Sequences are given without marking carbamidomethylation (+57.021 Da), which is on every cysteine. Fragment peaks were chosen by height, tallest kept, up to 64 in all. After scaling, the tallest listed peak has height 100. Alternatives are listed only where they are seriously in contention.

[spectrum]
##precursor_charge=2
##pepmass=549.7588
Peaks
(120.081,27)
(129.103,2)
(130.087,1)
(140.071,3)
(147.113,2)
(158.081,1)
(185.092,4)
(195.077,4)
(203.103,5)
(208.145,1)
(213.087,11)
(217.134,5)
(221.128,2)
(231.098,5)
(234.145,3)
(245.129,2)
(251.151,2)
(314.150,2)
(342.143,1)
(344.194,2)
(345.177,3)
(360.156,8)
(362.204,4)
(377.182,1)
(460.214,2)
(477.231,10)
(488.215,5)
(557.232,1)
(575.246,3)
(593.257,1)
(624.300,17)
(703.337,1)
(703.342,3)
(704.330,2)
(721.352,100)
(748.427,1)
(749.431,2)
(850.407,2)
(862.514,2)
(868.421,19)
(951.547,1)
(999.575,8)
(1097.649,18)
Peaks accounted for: 147.113: y1 | 234.145: y2 | 362.204: y3 | 477.231: y4 | 624.300: y5 | 721.352: y6 | 868.421: y7 | 231.098: b2 | 129.103: y1-H2O | 130.087: y1-NH3 | 344.194: y3-H2O | 345.177: y3-NH3 | 703.342: y6-H2O | 704.330: y6-NH3 | 850.407: y7-H2O | 213.087: b2-H2O | 360.156: b3-H2O | 203.103: a2 | 217.134: internal FP-CO | 245.129: internal FP | 488.215: internal PFDQ | 575.246: internal PFDQS | 120.081: imm F
Assignment: ETFPFDQSK
Reliability: 0.99
Other contenders: none
Elemental formula: C50H71N11O17
Matched intensity: 80%
Cleavages seen: 7 of 8
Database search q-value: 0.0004
Measured neutral mass: 1097.503 Da
Cleavage: one end was not made by the enzyme
Stretches of unproven order: E1-T2

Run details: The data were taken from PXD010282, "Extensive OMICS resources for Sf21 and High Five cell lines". The study's record names Spodoptera frugiperda and Trichoplusia ni. Experimental condition: strain: High Five; material: cells; extract: tryptic peptides, high pH reversed-phase prefractionated; method: MaxQuant Andromeda peak list, HCD FTMS. The enzyme used for digestion was trypsin. Charge deconvolution was applied to those fragments whose charge was readable.